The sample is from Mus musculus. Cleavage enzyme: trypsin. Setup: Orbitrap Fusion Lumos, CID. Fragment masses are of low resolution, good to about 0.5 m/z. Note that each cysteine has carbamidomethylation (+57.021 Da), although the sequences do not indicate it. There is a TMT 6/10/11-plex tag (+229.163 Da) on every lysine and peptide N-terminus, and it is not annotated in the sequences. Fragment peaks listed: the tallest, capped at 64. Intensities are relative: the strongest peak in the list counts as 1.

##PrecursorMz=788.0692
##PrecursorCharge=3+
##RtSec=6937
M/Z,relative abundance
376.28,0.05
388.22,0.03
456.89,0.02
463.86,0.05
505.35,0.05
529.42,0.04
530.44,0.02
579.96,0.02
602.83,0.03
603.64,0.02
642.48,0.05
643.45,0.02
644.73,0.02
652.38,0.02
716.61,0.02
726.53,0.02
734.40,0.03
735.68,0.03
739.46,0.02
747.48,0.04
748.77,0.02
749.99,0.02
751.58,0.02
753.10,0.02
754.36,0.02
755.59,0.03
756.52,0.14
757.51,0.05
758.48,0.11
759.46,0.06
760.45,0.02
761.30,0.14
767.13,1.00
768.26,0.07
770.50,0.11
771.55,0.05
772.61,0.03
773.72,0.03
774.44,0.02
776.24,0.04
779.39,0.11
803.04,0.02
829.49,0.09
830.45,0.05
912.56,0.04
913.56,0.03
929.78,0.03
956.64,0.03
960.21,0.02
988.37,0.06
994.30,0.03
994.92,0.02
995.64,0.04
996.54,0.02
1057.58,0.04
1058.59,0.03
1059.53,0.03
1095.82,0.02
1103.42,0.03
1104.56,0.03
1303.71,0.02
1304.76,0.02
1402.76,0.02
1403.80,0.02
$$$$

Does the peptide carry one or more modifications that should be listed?
Yes, the peptide carries oxidation on M12.

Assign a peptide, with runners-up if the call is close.
1. SAPSADAPMFVM[+15.9949]GVNHEK [firm, 99%]

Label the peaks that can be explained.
{"376.28": "y1", "505.35": "y2", "642.48": "y3", "756.52": "y4", "912.56": "y6", "579.96": "y8^2+", "767.13": "y11^2+", "803.04": "y12^2+", "388.22": "b2", "758.48": "b6", "829.49": "b7", "1057.58": "b9", "529.42": "b9^2+", "602.83": "b10^2+", "1303.71": "b11", "652.38": "b11^2+", "757.51": "y4 isotope", "759.46": "b6 isotope", "830.45": "b7 isotope", "1058.59": "b9 isotope", "1304.76": "b11 isotope"}

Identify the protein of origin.
Glyceraldehyde-3-phosphate dehydrogenase (Gapdh, P16858), residues 120 to 137 (other genes whose proteins hold it: 3).

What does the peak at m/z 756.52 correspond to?
The annotation at m/z 756.52 is y4, which stands for the last 4 residues (NHEK), charge 1+.